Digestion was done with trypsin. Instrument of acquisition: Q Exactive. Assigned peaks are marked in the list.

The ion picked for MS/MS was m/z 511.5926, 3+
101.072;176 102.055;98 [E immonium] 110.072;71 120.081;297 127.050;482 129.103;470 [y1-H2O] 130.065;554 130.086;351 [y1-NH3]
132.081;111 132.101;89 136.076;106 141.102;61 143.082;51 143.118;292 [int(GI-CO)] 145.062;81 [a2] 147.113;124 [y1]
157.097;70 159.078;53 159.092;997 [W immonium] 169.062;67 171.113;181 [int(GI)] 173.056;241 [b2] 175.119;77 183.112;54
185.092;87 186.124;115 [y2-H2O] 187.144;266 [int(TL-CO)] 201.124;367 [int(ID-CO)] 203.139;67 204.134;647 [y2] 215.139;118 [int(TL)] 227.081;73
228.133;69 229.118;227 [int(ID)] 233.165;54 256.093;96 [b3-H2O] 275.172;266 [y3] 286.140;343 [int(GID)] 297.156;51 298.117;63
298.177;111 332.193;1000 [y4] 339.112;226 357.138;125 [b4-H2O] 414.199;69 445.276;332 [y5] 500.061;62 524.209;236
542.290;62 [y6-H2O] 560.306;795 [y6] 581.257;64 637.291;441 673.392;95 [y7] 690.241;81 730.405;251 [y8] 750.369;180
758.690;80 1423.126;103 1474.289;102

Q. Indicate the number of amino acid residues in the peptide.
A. It has 15 residues.

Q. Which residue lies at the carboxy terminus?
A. K = lysine.

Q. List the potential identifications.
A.
1. GDTTLEWGIDLGAGK (99%)

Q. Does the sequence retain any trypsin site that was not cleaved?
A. No site was missed.

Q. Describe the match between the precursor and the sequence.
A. The mass error is +2.7 ppm, as the calculated m/z is 511.5912.

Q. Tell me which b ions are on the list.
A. b2.